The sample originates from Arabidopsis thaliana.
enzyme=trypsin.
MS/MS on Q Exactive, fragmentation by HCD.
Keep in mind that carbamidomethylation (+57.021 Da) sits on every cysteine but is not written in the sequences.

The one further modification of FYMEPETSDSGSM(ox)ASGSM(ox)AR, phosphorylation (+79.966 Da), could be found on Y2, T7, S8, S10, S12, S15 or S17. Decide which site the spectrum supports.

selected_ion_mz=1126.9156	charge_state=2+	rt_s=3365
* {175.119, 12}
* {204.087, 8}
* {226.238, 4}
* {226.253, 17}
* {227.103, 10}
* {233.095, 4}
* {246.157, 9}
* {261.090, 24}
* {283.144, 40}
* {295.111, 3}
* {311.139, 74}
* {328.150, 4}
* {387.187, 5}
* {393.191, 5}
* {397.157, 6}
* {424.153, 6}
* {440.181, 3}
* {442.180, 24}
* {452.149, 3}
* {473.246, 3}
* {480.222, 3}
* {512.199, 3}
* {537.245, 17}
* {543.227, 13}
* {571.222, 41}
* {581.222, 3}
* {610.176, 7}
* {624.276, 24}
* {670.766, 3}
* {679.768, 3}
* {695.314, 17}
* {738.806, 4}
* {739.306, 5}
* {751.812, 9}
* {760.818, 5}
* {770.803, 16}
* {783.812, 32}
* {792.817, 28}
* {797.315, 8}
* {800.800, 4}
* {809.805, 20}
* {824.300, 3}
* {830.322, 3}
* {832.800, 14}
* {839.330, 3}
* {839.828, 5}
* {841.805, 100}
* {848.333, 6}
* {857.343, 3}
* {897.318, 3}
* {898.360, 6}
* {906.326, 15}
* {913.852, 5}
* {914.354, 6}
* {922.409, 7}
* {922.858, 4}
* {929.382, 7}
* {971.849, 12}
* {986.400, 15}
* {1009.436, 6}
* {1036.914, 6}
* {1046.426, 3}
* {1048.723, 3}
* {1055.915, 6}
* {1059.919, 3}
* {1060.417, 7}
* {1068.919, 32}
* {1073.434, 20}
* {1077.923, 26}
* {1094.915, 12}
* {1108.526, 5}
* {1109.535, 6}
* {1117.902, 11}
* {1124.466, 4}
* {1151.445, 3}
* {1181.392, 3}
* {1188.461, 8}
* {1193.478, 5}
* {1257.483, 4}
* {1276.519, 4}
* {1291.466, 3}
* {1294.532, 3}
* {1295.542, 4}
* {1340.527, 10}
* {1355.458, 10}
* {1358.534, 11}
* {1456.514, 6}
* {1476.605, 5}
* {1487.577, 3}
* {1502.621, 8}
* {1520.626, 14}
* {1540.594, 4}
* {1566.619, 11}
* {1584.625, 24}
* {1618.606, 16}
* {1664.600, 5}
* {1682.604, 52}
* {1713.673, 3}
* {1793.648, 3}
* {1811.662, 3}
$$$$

The ions b7 at 898.360 and y13 at 1355.458 fit S8 and not T7. There is a fit between y11 at 1073.434 and y12 at 1188.461 and S8, and none between y11 at 1073.434 and y12 at 1188.461 and S10. The evidence from y10 at 986.400, y11 at 1073.434 and y12 at 1188.461 fits S8 and not S12. The modification sits at S8, so the peptide is FYMEPETS(ph)DSGSM(ox)ASGSM(ox)AR.

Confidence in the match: near certain
Labelled peaks: 841.81 (y16++), 311.14 (b2), 1682.60 (y16), 571.22 (b4), 283.14 (a2), 792.82 (y16-H3PO4++), 1077.92 (prec-H3PO4++), 261.09 (internal ME), 1584.63 (y16-H3PO4), 442.18 (b3), 624.28 (y6), 1073.43 (y11), 809.81 (y16-CH4SO++), 537.25 (y5), 695.31 (y7), 1618.61 (b15-H3PO4), 986.40 (y10), 906.33 (y17++), 832.80 (y16-H2O++), 543.23 (a4), 175.12 (y1), 971.85 (y18++), 1094.92 (prec-CH4SO++), 1358.53 (y14-H3PO4), 1117.90 (prec-H2O++), 227.10 (internal EP), 1355.46 (y13), 246.16 (y2), 797.32 (b6), 1188.46 (y12), 922.41 (y10-CH4SO), 610.18 (internal PETS(ph)D), 929.38 (y9), 1009.44 (y11-CH4SO), 424.15 (internal YME), 1456.51 (y14), 898.36 (b7), 393.19 (y3), 1664.60 (y16-H2O), 1257.48 (y13-H3PO4), 328.15 (internal PET), 233.10 (internal ME-CO), 922.86 (y18-H3PO4++), 1124.47 (y12-CH4SO), 1793.65 (y17-H2O), 1291.47 (y13-CH4SO), 295.11 (internal YM), 1487.58 (y15-H3PO4), 473.25 (y5-CH4SO), 857.34 (y17-H3PO4++), 897.32 (y17-H2O++), 480.22 (y4), 679.77 (y14-H3PO4++), 1713.67 (y17-H3PO4)